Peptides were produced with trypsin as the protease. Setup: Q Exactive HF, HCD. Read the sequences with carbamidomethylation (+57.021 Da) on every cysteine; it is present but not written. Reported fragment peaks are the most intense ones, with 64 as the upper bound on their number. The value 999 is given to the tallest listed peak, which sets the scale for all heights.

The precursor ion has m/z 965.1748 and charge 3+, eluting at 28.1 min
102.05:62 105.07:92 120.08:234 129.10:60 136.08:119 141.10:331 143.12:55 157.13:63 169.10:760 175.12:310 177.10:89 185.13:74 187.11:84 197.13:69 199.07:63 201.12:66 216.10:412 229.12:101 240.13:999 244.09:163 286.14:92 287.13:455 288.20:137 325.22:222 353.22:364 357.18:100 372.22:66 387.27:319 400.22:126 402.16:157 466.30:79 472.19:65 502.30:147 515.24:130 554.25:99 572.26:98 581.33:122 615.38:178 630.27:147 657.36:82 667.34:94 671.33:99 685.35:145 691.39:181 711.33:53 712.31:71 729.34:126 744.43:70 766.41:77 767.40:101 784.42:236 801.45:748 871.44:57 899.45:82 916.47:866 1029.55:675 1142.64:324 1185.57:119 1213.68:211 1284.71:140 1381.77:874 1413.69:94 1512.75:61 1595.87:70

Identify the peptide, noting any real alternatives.
SQAIDGLVSANEIDVPAALIDGEIDVLR
Probability correct: 99%
Close rivals: none close

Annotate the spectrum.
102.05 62 imm. E
105.07 92 unassigned
120.08 234 unassigned
129.10 60 unassigned
136.08 119 unassigned
141.10 331 internal-PA-CO
143.12 55 unassigned
157.13 63 internal-AI-CO
169.10 760 internal-PA
175.12 310 y1
177.10 89 unassigned
185.13 74 internal-AI
187.11 84 internal-VS
197.13 69 internal-VP
199.07 63 b2-NH3
201.12 66 internal-ID-CO
216.10 412 b2
229.12 101 internal-ID
240.13 999 internal-PAA
244.09 163 internal-NE
286.14 92 internal-IDG
287.13 455 b3
288.20 137 y2
325.22 222 unassigned
353.22 364 internal-PAAL
357.18 100 internal-NEI
372.22 66 a4
387.27 319 y3
400.22 126 b4
402.16 157 internal-SANE
466.30 79 internal-PAALI
472.19 65 unassigned
502.30 147 y4
515.24 130 b5
554.25 99 b6-H2O
572.26 98 b6
581.33 122 internal-PAALID
615.38 178 y5
630.27 147 unassigned
657.36 82 unassigned
667.34 94 b7-H2O
671.33 99 unassigned
685.35 145 b7
691.39 181 y13^2
711.33 53 unassigned
712.31 71 unassigned
729.34 126 unassigned
744.43 70 unassigned
766.41 77 b8-H2O
767.40 101 unassigned
784.42 236 b8
801.45 748 y7
871.44 57 unassigned
899.45 82 y8-NH3
916.47 866 y8
1029.55 675 y9
1142.64 324 y10
1185.57 119 b12
1213.68 211 y11
1284.71 140 y12
1381.77 874 y13
1413.69 94 b14
1512.75 61 b15
1595.87 70 y15

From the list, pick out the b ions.
b2, b3, b4, b5, b6, b7, b8, b12, b14 and b15.

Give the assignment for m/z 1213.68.
m/z 1213.68 is y11: the last 11 residues (ALIDGEIDVLR), charge 1+.

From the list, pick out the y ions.
y1, y2, y3, y4, y5, y7, y8, y9, y10, y11, y12, y13 and y15.